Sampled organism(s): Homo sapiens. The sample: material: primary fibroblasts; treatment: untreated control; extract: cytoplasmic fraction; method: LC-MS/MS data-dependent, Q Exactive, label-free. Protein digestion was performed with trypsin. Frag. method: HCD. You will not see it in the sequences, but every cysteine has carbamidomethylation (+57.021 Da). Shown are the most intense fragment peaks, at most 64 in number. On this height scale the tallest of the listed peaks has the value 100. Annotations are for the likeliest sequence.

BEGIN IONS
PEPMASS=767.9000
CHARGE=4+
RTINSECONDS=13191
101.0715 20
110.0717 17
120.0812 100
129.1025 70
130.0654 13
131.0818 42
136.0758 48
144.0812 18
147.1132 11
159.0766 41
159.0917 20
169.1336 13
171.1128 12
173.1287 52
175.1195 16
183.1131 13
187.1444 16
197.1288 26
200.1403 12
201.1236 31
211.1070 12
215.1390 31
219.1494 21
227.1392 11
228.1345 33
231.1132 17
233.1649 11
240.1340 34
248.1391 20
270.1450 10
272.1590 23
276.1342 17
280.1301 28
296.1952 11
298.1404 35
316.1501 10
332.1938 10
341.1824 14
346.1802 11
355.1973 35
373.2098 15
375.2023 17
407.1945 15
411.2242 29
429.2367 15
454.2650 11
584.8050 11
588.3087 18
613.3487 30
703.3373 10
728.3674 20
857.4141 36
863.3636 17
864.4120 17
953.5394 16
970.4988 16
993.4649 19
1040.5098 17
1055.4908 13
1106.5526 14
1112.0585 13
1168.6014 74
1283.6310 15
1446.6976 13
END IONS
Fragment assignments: y1 +K 147.11, y4 +FYR 613.35, y5 +D 728.37, y6 +E 857.41, y7 +I 970.50, y9 +PT 1168.60, y9^2 584.81, y10 +D 1283.63, y11 +Y 1446.70, y18^2 1112.06, b2 +SA 159.08, b3 +L 272.16, b4 +T 373.21, y1-H2O 129.10, b4-H2O 355.20, b5-H2O 454.27, a2 131.08, VQF internal 375.20, KYD internal 407.19, immonium Q 101.07, immonium F 120.08, immonium Y 136.08
Interpretation: SALTVQFVTGTFIEKYDPTIEDFYRK (highly likely, 90%)
PTMs: none
Molecular formula: C143H214N32O43
Error: +5.4 ppm
Cleavages seen: 12 of 25
Neutral mass: 3067.571 Da
Order not fixed by the main ion series: S1-A2, V5-V8, T9-K15, P18-T19, F23-R25